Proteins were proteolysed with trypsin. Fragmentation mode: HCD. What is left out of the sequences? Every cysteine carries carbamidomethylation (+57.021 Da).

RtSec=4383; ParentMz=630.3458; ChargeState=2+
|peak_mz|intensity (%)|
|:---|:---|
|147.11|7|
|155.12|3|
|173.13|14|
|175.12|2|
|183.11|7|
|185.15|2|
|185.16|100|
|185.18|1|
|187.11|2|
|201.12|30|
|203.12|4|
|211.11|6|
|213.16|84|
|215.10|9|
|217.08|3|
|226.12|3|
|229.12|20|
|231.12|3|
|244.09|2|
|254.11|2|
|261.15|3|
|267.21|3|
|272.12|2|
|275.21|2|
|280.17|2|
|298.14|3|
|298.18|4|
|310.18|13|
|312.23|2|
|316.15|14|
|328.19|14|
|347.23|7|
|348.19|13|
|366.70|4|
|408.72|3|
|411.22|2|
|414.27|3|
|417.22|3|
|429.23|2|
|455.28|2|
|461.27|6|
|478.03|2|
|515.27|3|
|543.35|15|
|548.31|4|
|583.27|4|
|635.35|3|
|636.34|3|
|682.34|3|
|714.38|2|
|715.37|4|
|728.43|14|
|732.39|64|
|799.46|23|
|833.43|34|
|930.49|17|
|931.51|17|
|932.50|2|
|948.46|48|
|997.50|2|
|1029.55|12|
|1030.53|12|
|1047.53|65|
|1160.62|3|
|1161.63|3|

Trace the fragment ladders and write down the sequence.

The 2+ precursor ion, m/z 630.3458, has neutral mass 1258.677 Da.

y series from the C-terminal end, starting value H2O + H+ (19.018):
y1 147.11: +128.09 = K
y2 261.15: +114.04 = N
y3 348.19: +87.04 = S
y4 461.27: +113.08 = L/I
y5 548.31: +87.04 = S
y7 732.39: +184.08 = possibly P + S
y8 833.43: +101.04 = T
y9 948.46: +115.03 = D
y10 1047.53: +99.07 = V
y11 1160.62: +113.09 = L/I
Step from the last y ion to MH+: 99.06 = V

The b series is read from the N-terminus and starts from a proton (1.007):
b2 213.16: +212.15 = possibly L/I + V
b3 312.23: +99.07 = V

These steps get as far as VLVDT<gap 184.08>SLSNK, leaving the gaps open. Mass does not tell L from I, so L stands for either.

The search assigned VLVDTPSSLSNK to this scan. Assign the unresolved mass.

PS weighs 184.085, for the gap of 184.08.
Calculated mass 1258.677 Da; observed 1258.677 Da.

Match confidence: 0.99
Matched peaks: 147.11 is y1, 173.13 is int(SL-CO), 183.11 is int(SL-H2O), 185.16 is a2, 187.11 is int(VD-CO), 201.12 is int(SL), 213.16 is b2, 215.10 is int(VD), 217.08 is int(DT), 254.11 is int(PSS-H2O), 261.15 is y2, 272.12 is int(PSS), 298.14 is int(VDT-H2O), 312.23 is b3, 316.15 is int(VDT), 328.19 is int(LVD), 348.19 is y3, 366.70 is y7(2+), 417.22 is y8(2+), 429.23 is int(LVDT), 461.27 is y4, 548.31 is y5, 714.38 is y7-H2O, 715.37 is y7-NH3, 732.39 is y7, 833.43 is y8, 948.46 is y9, 1047.53 is y10, 1160.62 is y11, 1161.63 is y11 iso1